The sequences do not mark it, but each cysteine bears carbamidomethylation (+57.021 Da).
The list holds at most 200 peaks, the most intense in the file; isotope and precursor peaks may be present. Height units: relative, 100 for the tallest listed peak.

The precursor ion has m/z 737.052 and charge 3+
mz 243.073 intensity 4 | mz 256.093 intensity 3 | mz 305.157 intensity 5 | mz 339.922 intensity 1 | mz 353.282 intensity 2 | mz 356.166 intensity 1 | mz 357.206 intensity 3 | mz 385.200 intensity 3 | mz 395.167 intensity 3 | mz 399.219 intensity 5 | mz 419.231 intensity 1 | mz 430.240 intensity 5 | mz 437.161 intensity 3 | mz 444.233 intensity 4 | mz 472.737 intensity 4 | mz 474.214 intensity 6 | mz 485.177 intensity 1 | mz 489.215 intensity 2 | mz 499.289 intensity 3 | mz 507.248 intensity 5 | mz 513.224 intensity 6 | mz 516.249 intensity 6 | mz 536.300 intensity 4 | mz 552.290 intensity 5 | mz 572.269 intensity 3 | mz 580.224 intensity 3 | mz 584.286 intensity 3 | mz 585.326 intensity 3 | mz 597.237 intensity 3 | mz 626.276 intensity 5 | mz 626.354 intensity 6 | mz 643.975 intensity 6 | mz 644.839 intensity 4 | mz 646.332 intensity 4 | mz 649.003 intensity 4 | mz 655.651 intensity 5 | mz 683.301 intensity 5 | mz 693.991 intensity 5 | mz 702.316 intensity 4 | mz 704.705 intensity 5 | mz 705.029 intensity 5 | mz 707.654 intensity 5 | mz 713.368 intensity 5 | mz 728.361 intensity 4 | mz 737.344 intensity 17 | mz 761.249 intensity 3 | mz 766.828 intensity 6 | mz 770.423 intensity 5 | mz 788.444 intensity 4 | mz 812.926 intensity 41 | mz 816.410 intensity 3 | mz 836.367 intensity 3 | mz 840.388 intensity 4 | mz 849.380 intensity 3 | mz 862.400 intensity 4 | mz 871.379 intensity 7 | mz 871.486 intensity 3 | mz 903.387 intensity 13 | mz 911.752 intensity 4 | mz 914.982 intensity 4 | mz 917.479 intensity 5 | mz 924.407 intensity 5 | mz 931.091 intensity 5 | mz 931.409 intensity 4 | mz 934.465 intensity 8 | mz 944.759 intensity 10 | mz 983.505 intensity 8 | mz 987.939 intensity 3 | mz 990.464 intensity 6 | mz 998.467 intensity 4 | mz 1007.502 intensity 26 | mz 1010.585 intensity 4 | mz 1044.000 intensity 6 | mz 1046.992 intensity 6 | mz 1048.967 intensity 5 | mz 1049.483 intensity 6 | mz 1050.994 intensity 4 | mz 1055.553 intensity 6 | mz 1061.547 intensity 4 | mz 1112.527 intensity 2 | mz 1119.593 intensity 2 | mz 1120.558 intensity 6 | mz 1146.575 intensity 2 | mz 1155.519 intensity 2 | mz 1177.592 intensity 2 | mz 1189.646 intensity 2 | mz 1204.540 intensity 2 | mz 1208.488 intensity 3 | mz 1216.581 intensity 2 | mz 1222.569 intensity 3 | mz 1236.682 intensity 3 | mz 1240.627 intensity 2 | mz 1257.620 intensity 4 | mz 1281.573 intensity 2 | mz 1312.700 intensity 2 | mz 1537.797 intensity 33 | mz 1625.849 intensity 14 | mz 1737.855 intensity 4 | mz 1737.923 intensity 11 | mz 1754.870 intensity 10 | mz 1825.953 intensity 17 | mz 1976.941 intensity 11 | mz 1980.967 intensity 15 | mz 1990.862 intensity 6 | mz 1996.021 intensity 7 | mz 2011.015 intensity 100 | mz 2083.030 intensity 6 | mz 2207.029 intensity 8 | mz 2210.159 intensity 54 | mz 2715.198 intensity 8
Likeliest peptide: VVGESLSPALHLQLEESTGSR (prob. 50%)
Fragment annotation: 385.200: b4+ | 507.248: y5+ | 585.326: b6+ | 812.926: y15++ | 1055.553: y20++ | 1537.797: y14+ | 1737.923: y16+ | 2011.015: y19+

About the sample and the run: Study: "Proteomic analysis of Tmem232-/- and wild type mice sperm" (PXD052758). Taxon: Mus musculus. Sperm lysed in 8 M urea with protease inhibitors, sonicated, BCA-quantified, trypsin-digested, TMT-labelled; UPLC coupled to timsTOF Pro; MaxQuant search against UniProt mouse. The sample: material: sperm from caudal epididymis; time: 8 weeks old; multiplexed genotypes: Tmem232 knockout and wild type. Digestion was done with trypsin. Spectra from timsTOF Pro. Processing: isotope clusters collapsed and converted to charge 1; other peaks left as measured.